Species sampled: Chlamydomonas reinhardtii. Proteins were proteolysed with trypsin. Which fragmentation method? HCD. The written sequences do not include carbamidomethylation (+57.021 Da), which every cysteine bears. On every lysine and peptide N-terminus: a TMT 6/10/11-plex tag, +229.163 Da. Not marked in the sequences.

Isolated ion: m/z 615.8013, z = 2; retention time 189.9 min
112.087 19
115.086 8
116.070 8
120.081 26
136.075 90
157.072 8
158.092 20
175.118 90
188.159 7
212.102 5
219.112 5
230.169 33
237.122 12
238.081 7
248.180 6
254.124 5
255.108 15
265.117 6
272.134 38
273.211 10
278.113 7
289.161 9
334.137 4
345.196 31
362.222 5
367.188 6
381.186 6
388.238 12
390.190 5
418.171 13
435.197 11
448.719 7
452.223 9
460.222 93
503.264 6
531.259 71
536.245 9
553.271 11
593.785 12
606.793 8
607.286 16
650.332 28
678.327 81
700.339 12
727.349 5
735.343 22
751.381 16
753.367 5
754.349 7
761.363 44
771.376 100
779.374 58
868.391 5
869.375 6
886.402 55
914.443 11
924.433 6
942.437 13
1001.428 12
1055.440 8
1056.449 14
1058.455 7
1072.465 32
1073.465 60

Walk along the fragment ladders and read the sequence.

The precursor appears at m/z 615.8013 with charge 2+; its neutral mass is 1229.588 Da.

y ions read from the C-terminal end; the starting point is water plus a proton (19.018):
y1 175.118: +156.100 = R
y2 289.161: +114.043 = N
y3 452.223: +163.062 = Y
y4 553.271: +101.048 = T
y5 700.339: +147.068 = F
y6 771.376: +71.037 = A
y7 886.402: +115.026 = D
The whole peptide (MH+) lies 344.19 above the last y ion, matching D with the terminal +229.16

b ladder, starting at 1.007 for a proton, read from the N-terminus:
b1 345.196: +344.189 = D with the terminal +229.16
b2 460.222: +115.026 = D
b3 531.259: +71.037 = A
b4 678.327: +147.068 = F
b5 779.374: +101.047 = T
b6 942.437: +163.063 = Y
Beyond the last b ion, up to the whole peptide (MH+, less water): 270.15 = a gap consistent with N + R

Matched peptide: DDAFTYNR. Calculated mass: 1229.588 Da.

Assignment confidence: 99%
Annotation:
- immonium R-NH3, 112.087
- immonium F, 120.081
- immonium Y, 136.075
- y1-NH3, 158.092
- y1, 175.118
- int(AF), 219.112
- intact tag, 230.169
- int(TY-CO), 237.122
- int(TY), 265.117
- y2-NH3, 272.134
- int(YN), 278.113
- y2, 289.161
- int(DAF), 334.137
- b1, 345.196
- y3-NH3, 435.197
- y3, 452.223
- b2, 460.222
- a3, 503.264
- b3, 531.259
- y4-NH3, 536.245
- y4, 553.271
- parent-H2O++, 606.793
- parent-NH3++, 607.286
- a4, 650.332
- b4, 678.327
- y5, 700.339
- a5, 751.381
- y6-H2O, 753.367
- y6-NH3, 754.349
- b5-H2O, 761.363
- y6, 771.376
- b5, 779.374
- y7-H2O, 868.391
- y7-NH3, 869.375
- y7, 886.402
- a6, 914.443
- b6-H2O, 924.433
- b6, 942.437